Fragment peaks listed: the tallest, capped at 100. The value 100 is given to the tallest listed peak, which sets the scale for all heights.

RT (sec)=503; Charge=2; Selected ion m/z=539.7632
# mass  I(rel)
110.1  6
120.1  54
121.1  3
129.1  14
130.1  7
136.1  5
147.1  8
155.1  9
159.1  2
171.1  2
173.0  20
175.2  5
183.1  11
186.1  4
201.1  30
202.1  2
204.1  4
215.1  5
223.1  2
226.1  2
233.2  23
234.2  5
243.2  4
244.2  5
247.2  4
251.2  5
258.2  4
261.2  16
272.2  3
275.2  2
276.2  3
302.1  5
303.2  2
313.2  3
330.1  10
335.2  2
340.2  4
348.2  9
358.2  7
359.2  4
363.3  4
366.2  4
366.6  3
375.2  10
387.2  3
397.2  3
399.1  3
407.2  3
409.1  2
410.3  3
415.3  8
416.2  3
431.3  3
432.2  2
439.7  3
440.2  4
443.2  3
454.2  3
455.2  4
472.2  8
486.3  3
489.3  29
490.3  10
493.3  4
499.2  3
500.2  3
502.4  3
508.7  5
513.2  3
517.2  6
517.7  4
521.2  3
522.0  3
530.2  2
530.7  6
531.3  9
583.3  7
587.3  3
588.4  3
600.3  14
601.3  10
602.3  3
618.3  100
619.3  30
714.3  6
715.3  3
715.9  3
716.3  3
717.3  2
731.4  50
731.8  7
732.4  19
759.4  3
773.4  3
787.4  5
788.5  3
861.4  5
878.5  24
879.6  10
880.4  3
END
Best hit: EAFIENNGGK, 99%
PTMs: none | Monoisotopic mass: 1077.5091 Da | Precursor mass error: +2.6 ppm | Intensity explained: 61% | Backbone bonds with an ion: 8 of 9 | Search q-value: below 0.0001 | From protein: Protein containing aminopeptidase domain (Nmar_0137, A9A1R6) | Location: 57-66 | Organism: Nitrosopumilus maritimus | Observed mass: 1077.512 Da | Order not shown by the fragments: E1-A2
Assignments: 120.1 is immonium F; 129.1 is y1-H2O; 147.1 is y1; 173.0 is a2; 183.1 is b2-H2O; 186.1 is y2-H2O; 201.1 is b2; 204.1 is y2; 243.2 is y3-H2O; 244.2 is y3-NH3; 261.2 is y3; 330.1 is b3-H2O; 348.2 is b3; 358.2 is y4-NH3; 375.2 is y4; 443.2 is b4-H2O; 472.2 is y5-NH3; 489.3 is y5; 490.3 is y5 13C; 600.3 is y6-H2O; 618.3 is y6; 619.3 is y6 13C; 714.3 is y7-NH3; 715.3 is y7-NH3 13C; 731.4 is y7; 861.4 is y8-NH3; 878.5 is y8; 879.6 is y8 13C

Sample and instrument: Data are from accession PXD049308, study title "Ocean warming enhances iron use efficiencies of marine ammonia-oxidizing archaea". Organism: Nitrosopumilus maritimus SCM1. The sample: strain: SCM1; material: whole cells; medium: trace metal clean medium with 1 mM ammonia. Digestion was done with trypsin. Mass spectrometer: Orbitrap Fusion. Fragment tolerance: 0.5 m/z.